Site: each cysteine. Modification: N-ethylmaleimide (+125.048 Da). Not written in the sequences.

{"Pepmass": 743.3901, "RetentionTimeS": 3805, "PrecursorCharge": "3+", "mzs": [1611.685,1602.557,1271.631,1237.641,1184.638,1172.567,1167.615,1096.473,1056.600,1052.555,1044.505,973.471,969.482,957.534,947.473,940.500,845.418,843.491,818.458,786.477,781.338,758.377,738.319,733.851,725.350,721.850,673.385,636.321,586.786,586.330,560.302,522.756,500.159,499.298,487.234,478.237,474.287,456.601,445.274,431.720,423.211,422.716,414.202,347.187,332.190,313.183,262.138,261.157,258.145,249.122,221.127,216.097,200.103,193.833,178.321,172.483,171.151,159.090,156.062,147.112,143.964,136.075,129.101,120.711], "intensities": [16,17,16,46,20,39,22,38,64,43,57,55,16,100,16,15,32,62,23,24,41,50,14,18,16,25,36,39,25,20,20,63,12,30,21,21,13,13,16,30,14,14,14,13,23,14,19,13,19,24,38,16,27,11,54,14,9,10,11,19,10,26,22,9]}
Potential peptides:
  RQTLSGDSQAQVNGLLDLANK 99%
Mods: none
Calculated mass: 2227.1557 Da
Error: -3.2 ppm
Share of listed intensity explained: 59%
Bonds covered: 16 of 20
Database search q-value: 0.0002
What each peak is: y1 = 147.112 | y2 = 261.157 | y3 = 332.190 | y4 = 445.274 | y5 = 560.302 | y6 = 673.385 | y7 = 786.477 | y8 = 843.491 | y9 = 957.534 | y10 = 1056.600 | b4 = 499.298 | b5 = 586.330 | b7 = 758.377 | b8 = 845.418 | b8^2 = 423.211 | b9 = 973.471 | b9^2 = 487.234 | b10 = 1044.505 | b10^2 = 522.756 | b11 = 1172.567 | b11^2 = 586.786 | b12 = 1271.631 | b12^2 = 636.321 | b14^2 = 721.850 | y1-H2O = 129.101 | y9-NH3 = 940.500 | b8-H2O^2 = 414.202 | b9-H2O^2 = 478.237 | internal QA = 200.103 | internal SQ = 216.097 | internal LSG = 258.145

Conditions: Species listed for the study: Yarrowia lipolytica and Rhodotorula toruloides. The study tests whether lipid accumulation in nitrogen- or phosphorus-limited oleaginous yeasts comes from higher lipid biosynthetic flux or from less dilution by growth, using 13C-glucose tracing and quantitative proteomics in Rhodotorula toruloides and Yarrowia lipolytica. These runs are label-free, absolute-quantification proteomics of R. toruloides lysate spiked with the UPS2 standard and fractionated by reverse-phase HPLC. Conditions of this sample: strain: IFO0880; material: cells; method: label-free data-dependent acquisition, Orbitrap Fusion Lumos. The protease used was trypsin. Note that fragmentation was by HCD.